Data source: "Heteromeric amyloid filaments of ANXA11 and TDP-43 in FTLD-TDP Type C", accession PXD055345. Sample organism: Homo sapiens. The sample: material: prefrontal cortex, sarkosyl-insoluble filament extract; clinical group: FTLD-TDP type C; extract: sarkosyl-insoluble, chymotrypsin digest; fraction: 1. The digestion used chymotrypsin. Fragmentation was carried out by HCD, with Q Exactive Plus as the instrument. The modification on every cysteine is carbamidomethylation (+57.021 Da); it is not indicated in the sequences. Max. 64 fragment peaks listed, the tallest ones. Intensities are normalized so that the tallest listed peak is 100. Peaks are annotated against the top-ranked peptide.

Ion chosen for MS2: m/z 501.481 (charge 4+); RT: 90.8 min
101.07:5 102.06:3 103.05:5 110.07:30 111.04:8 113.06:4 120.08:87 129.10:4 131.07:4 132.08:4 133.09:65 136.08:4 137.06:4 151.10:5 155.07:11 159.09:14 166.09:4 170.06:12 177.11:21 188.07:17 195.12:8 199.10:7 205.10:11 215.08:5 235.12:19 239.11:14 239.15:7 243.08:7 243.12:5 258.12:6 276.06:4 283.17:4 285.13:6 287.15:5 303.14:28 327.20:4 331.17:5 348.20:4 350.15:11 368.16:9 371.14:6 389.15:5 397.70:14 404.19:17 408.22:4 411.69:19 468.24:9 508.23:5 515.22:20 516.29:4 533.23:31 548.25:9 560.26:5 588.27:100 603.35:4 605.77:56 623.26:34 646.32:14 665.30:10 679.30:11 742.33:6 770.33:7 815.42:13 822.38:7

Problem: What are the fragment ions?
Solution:
166.09  y(1)
303.14  y(2)
404.19  y(3)
533.23  y(4)
646.32  y(5)
588.27  b(6)
822.38  b(8)
411.69  b(8)^2
468.24  b(9)^2
548.25  b(10)^2
605.77  b(11)^2
679.30  b(12)^2
285.13  y(2)-18
515.22  y(4)-18
258.12  y(4)-18^2
235.12  int PH
239.11  int TH
276.06  int CD
348.20  int PHL
350.15  int DPH
368.16  int ETH
389.15  int LCD
508.23  int PHLC
623.26  int PHLCD
770.33  int PHLCDF
102.06  imm. E
110.07  imm. H
120.08  imm. F

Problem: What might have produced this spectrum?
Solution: GSARTDPHLCDFLETHF - 99%

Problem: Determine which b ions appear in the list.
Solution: b6, b8, b9, b10, b11 and b12.